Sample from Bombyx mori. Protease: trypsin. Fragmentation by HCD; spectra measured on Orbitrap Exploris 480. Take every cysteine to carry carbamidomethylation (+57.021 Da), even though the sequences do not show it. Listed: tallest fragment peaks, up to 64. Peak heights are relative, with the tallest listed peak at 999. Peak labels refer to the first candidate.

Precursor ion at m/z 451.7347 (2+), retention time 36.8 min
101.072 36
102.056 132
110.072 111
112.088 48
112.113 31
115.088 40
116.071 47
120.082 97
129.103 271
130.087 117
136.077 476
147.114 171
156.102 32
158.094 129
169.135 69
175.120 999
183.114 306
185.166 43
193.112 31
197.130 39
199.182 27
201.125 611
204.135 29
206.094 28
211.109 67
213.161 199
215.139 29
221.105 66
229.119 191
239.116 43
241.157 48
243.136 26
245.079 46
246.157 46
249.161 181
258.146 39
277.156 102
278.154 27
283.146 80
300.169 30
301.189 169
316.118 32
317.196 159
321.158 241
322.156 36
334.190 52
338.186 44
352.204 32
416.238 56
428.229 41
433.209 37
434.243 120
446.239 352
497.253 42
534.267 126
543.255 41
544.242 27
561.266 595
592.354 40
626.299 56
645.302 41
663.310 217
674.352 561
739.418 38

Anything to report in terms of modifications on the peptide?
Nope.

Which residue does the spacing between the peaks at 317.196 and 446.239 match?
Delta = 129.043; match: glutamate (E) (residue mass 129.043).

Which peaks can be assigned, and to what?
y1 at 175.120, y2 at 246.157, y3 at 317.196, y4 at 446.239, y5 at 561.266, y6 at 674.352, b2 at 229.119, y1-NH3 at 158.094, y3-NH3 at 300.169, y4-H2O at 428.229, y5-H2O at 543.255, y5-NH3 at 544.242, b2-H2O at 211.109, a1 at 102.056, a2 at 201.125, internal VL-CO at 185.166, internal VL at 213.161, internal DE at 245.079, internal DEA at 316.118, immonium R-NH3 at 112.088

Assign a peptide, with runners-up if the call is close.
EVLDEAAR (99%)